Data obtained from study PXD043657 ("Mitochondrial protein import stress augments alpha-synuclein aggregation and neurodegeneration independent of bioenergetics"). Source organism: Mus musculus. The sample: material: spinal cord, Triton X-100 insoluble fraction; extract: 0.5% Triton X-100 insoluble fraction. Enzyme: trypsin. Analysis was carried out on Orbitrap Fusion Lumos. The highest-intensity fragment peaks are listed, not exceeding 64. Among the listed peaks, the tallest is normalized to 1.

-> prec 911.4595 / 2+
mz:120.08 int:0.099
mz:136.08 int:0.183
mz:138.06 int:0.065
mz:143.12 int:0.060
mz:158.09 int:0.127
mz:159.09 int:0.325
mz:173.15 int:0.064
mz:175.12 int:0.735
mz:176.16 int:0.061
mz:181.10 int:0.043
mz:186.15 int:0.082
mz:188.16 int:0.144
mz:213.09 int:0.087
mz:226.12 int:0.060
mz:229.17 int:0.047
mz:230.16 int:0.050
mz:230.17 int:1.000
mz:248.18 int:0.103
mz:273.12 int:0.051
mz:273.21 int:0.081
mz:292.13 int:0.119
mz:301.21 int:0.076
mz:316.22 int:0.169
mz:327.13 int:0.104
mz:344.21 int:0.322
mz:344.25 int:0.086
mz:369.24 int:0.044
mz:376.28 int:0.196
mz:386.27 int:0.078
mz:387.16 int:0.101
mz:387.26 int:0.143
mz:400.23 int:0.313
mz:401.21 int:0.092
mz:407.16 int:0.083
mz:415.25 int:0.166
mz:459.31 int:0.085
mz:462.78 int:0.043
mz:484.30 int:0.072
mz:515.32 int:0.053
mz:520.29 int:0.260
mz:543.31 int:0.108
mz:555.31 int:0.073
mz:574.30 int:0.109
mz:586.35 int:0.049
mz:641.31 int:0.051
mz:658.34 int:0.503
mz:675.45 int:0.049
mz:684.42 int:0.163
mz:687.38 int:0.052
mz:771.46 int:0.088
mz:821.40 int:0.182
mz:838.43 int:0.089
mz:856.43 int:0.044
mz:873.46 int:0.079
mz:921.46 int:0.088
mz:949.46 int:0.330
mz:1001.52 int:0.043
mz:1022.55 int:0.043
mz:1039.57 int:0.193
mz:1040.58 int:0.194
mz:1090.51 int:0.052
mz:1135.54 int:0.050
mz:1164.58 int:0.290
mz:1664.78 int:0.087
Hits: {"(+229.16)-NAQDYQWIGLNDR": 0.99}
Modifications: a TMT 6/10/11-plex tag on the N-terminus; Theoretical neutral mass: 1820.9009 Da; Error: +2.0 ppm; Explained intensity: 61%; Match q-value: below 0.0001; Protein's organism: Mus musculus; Observed mass: 1820.904 Da
Fragment ions: whole tag (230.17), y1 (175.12), b4 (658.34), b6 (949.46), W immonium (159.09), b1 (344.21), y9 (1164.58), Y immonium (136.08), b5 (821.40), a1 (316.22), b2 (415.25), a2 (387.26), y1-17 (158.09), int. YQ (292.13), y5 (574.30), b3 (543.31), y3-17 (387.16), a6 (921.46), int. QDY (407.16), y7 (873.46), a3 (515.32), y6 (687.38), y2-17 (273.12), b4-17 (641.31), b7 (1135.54), y7-17 (856.43), y8 (1001.52)